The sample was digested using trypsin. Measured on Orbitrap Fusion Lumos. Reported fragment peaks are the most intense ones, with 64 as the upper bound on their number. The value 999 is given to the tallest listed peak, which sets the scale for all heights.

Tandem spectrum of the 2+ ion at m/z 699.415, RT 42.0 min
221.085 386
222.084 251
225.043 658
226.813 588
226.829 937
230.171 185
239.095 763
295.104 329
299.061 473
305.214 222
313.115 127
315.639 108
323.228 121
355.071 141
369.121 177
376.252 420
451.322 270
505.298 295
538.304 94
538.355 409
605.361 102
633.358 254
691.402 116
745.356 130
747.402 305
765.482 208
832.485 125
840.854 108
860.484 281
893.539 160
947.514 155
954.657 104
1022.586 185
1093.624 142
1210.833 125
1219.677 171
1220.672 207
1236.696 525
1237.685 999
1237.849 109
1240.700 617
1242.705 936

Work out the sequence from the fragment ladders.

The precursor is at m/z 699.415, its charge is 2+, and its neutral mass is 1396.815 Da.

Take water plus a proton (19.018) as the start and read the y series from the C-terminus:
y1 451.322: +432.304 = K(+304.21)
y2 538.355: +87.033 = S
y4 765.482: +227.127 = possibly A + R, or L/I + N, or Q + V (order not shown)
y5 893.539: +128.057 = Q
y6 1022.586: +129.047 = E
The last y ion falls 375.24 short of MH+, which corresponds to A with the terminal +304.21

The b ions, taken from the N-terminus, build up from a proton (1.007):
b1 376.252: +375.245 = A with the terminal +304.21
b2 505.298: +129.046 = E
b3 633.358: +128.060 = Q
b4 747.402: +114.044 = N
b5 860.484: +113.082 = L/I
b6 947.514: +87.030 = S
How far from the last b ion to MH+ minus water? 432.30 = K(+304.21)

Match: (tmtpro)-AEQNLSK(tmtpro), calculated mass 1396.817 Da. The masses do not tell L from I, so that choice is not read from the ladders.

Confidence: almost certain, 99%
Explained peaks:
305.214	tag ion
376.252	b1
451.322	y1
505.298	b2
538.355	y2
605.361	a3
633.358	b3
747.402	b4
765.482	y4
832.485	a5
860.484	b5
893.539	y5
947.514	b6
1022.586	y6